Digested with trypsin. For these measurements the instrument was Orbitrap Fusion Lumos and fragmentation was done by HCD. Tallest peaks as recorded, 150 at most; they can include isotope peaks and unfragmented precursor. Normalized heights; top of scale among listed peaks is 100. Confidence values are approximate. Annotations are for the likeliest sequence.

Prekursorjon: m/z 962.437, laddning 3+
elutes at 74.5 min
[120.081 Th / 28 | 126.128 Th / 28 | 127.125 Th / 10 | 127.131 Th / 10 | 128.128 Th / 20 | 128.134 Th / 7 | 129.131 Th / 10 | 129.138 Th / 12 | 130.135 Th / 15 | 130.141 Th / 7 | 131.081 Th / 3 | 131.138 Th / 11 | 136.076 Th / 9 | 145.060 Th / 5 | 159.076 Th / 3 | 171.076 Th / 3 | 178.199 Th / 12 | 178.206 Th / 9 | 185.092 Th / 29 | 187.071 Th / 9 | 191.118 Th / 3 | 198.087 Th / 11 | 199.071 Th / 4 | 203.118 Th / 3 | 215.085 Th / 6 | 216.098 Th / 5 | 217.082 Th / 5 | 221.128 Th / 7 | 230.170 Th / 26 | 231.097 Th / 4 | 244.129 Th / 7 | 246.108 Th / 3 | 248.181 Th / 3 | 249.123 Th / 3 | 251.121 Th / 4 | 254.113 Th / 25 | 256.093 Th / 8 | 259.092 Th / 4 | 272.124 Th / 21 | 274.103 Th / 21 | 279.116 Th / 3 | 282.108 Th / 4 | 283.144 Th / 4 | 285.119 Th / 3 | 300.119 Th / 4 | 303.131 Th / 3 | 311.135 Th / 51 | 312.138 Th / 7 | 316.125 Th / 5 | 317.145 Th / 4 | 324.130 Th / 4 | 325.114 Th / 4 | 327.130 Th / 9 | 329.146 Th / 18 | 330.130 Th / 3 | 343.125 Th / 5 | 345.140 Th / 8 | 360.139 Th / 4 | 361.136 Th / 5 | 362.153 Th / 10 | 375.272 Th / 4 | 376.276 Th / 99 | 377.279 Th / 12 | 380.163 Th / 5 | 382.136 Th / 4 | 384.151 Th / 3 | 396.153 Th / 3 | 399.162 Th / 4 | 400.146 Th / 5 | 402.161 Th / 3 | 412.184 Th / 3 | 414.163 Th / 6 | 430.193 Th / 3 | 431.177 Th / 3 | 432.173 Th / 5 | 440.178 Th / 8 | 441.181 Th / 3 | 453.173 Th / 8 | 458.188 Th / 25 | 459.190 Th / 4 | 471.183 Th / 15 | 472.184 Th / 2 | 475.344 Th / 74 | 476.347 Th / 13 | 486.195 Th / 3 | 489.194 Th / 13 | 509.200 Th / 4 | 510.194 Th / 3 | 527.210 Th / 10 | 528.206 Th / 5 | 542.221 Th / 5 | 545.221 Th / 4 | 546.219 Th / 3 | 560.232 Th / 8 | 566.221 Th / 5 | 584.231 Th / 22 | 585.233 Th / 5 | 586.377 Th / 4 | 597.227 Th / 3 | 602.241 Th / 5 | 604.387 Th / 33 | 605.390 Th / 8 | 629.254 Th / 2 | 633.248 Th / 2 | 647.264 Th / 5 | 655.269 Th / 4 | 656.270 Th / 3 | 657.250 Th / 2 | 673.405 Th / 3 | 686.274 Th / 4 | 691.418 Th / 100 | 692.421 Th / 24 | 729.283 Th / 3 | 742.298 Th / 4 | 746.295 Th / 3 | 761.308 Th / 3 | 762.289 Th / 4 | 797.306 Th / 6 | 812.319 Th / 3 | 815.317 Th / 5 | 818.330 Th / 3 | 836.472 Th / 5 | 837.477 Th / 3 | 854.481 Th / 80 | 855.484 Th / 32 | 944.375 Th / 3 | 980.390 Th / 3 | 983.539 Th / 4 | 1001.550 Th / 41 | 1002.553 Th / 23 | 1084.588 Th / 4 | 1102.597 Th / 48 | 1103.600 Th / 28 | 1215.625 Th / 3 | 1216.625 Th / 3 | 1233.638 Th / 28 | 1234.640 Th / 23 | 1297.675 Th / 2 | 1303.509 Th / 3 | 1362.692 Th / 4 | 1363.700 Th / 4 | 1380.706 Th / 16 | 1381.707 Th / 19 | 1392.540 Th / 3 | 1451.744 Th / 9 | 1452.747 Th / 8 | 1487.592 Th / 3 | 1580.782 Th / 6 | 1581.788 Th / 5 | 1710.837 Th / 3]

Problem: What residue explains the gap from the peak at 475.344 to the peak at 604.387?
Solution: The observed gap, 129.043, agrees with the residue mass of glutamate (E), 129.043.

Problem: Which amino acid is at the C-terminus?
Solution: Lysine (K)

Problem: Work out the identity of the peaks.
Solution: 691.418 y4 | 376.276 y1 | 854.481 y5 | 475.344 y2 | 311.135 b4-18 | 1102.597 y7 | 1001.550 y6 | 604.387 y3 | 855.484 y5 M+1 | 185.092 b2 | 120.081 Imm-F | 1103.600 y7 M+1 | 1233.638 y8 | 126.128 reporter ion | 230.170 tag ion | 254.113 b3-18 | 458.188 b5 | 692.421 y4 M+1 | 1234.640 y8 M+1 | 1002.553 y6 M+1 | 584.231 b7-18 | 274.103 SGE internal | 272.124 b3 | 128.128 reporter ion | 1381.707 y9 M+1 | 329.146 b4 | 1380.706 y9 | 130.135 reporter ion | 476.347 y2 M+1 | 377.279 y1 M+1 | 129.138 reporter ion | 131.138 reporter ion | 198.087 ASG-18 internal | 127.131 reporter ion | 527.210 b6-18 | 127.125 reporter ion | 129.131 reporter ion | 362.153 FMT-18 internal | 187.071 GE internal | 1451.744 y10 | 136.076 Imm-Y | 345.140 ASGE internal | 1452.747 y10 M+1 | 605.390 y3 M+1 | 440.178 b5-18 | 256.093 SGE-18 internal | 128.134 reporter ion | 221.128 TF-28 internal | 130.141 reporter ion | 244.129 a3 | 312.138 b4-18 M+1 | 1580.782 y11 | 1581.788 y11 M+1 | 836.472 y5-18 | 602.241 b7 | 361.136 SGES internal | 216.098 ASG internal | 145.060 SG internal | 585.233 b7-18 M+1 | 380.163 FMT internal | 217.082 ES internal | 459.190 b5 M+1 | 655.269 b8-18 | 742.298 b9-18 | 199.071 ES-18 internal | 586.377 y3-18 | 983.539 y6-18 | 545.221 b6 | 1363.700 y9-18 M+1 | 1084.588 y7-18 | 360.139 TEE internal | 231.097 TE internal | 1362.692 y9-18 | 259.092 EE internal | 251.121 FM-28 internal | 1487.592 b18-18 | 249.123 TF internal | 673.405 y4-18 | 330.130 EEA internal | 1216.625 y8-18 M+1 | 837.477 y5-18 M+1 | 131.081 AS-28 internal | 441.181 b5-18 M+1 | 303.131 SGAS internal | 412.184 TFY internal | 656.270 b8-18 M+1 | 430.193 a5 | 159.076 AS internal | 246.108 GST internal | 546.219 b6 M+1 | 279.116 FM internal | 1215.625 y8-18 | 431.177 TEEA internal

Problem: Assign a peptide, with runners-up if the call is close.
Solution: [Acetyl]-AASGESGASGGGGSTEEAFMTFYSEVK[TMT6plex] (confidence 99%)

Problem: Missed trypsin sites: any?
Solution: Missed cleavages: none.

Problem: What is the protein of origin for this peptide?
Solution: DnaJ homolog subfamily C member 8 (Dnajc8, Q6NZB0), residues 2 to 28.

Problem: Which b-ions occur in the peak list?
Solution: b2, b3, b4, b5, b6 and b7.